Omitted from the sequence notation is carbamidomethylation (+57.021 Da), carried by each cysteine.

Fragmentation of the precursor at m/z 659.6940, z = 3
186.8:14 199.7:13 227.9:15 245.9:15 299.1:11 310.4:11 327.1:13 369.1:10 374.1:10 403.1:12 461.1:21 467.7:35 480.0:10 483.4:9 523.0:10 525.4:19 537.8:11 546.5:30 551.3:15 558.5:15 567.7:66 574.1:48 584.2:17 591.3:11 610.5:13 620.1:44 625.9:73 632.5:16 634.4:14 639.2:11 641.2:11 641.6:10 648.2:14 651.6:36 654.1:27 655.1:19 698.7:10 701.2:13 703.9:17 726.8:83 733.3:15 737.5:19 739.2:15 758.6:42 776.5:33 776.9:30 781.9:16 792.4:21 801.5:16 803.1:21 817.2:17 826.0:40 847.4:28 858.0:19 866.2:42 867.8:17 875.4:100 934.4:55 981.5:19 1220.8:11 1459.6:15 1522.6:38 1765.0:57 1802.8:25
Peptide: VLNVVGRPVDGLGPISQEK, very high
Mods: none
Elemental formula: C87H149N25O27
Bonds covered: 9 of 18
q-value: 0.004
Protein: ATP synthase subunit beta (atpD, K0NN55)
Location: 95-113
Organism: Desulfobacula toluolica
Residues whose order the peaks leave open: V1-L2, P8-V9, D10-L12, P14-K19
Peaks accounted for:
mz,ion
327.1,b3+
467.7,b9++
525.4,b5+ or b10++
551.3,y16+++
610.5,b12++
620.1,y12++
639.2,b13++
654.1,p-H2O+++
698.7,y13++
701.2,y6+
726.8,y14++
758.6,y7+
776.5,y15++
817.2,y16-H2O++
826.0,y16++
1765.0,y17+

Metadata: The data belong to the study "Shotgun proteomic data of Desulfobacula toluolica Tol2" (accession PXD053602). Derived from Desulfobacula toluolica Tol2. The study compares proteomes of the sulfate-reducing bacterium Desulfobacula toluolica Tol2 grown on different organic substrates, as part of a comparative proteogenomic analysis of six Desulfobacteraceae members. Soluble proteins were analysed by gel-free shotgun proteomics for each substrate condition. Sample details: strain: Tol2; material: cells. Protein cleavage by trypsin. Instrument: Bruker Daltonics amaZon series. Fragments were measured at unit resolution, so match them within 0.5 m/z.